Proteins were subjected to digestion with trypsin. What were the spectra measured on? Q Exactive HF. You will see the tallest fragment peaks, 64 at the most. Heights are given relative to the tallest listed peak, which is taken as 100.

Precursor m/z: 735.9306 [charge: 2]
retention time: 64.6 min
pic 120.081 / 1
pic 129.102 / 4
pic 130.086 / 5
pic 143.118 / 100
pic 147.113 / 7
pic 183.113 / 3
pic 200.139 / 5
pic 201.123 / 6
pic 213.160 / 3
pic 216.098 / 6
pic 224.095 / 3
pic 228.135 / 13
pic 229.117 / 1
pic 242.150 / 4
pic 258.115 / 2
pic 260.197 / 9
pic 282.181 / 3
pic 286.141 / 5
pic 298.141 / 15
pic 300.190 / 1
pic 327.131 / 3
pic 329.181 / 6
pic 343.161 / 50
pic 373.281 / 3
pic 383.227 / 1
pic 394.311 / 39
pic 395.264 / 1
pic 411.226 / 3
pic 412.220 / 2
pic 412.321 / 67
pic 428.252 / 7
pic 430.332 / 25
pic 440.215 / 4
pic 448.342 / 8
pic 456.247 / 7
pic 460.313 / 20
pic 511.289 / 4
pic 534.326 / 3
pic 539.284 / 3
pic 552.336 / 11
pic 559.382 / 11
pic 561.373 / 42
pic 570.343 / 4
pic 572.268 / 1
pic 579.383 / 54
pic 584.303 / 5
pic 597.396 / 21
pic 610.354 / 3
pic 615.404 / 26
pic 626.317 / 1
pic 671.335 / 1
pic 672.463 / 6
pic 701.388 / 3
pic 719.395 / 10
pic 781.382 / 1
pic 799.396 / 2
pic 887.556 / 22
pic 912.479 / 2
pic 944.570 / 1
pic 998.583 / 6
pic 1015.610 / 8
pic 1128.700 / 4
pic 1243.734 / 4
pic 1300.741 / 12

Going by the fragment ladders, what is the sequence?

For precursor m/z 735.9306 and charge 2+: neutral mass 1469.847 Da.

The y ions, taken from the C-terminus, build up from water plus a proton (19.018):
y1 147.113: +128.095 = K
y2 260.197: +113.084 = L/I
y3 373.281: +113.084 = L/I
y4 460.313: +87.032 = S
y5 559.382: +99.069 = V
y6 672.463: +113.081 = L/I
y8 887.556: +215.093 = perhaps N + T, or Q + S (order unknown)
y9 1015.610: +128.054 = Q
y10 1128.700: +113.090 = L/I
y11 1243.734: +115.034 = D
y12 1300.741: +57.007 = G
What is left from the last y ion to MH+: 170.11 = L/I with the terminal +57.02

Series: b; read from: N-terminus; start: a proton (1.007):
b2 228.135: +227.128 = perhaps A + R, or L/I + N, or Q + V (order unknown)
b3 343.161: +115.026 = D
b4 456.247: +113.086 = L/I
b5 584.303: +128.056 = Q
b6 671.335: +87.032 = S
b7 799.396: +128.061 = Q
b8 912.479: +113.083 = L/I

The peptide that matches is [Carbamidomethyl]-IGDLQSQIVSLLK, with a calculated mass of 1469.845 Da. The masses do not tell L from I, so that choice is not read from the ladders.

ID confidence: 90%
Peak labels:
- y1, 147.113
- y2, 260.197
- y3, 373.281
- y4, 460.313
- y5, 559.382
- y6, 672.463
- y8, 887.556
- y9, 1015.610
- y10, 1128.700
- y11, 1243.734
- y12, 1300.741
- b2, 228.135
- b3, 343.161
- b4, 456.247
- b5, 584.303
- b6, 671.335
- b7, 799.396
- b8, 912.479
- y1-18, 129.102
- y1-17, 130.086
- y9-17, 998.583
- b7-18, 781.382
- a1, 143.118
- a2, 200.139
- a4, 428.252
- int. SL-18, 183.113
- int. SL, 201.123
- int. IV, 213.160
- int. QS, 216.098
- int. DL, 229.117
- int. LQ, 242.150
- int. IVS-18, 282.181
- int. GDL, 286.141
- int. IVS, 300.190
- int. LQS, 329.181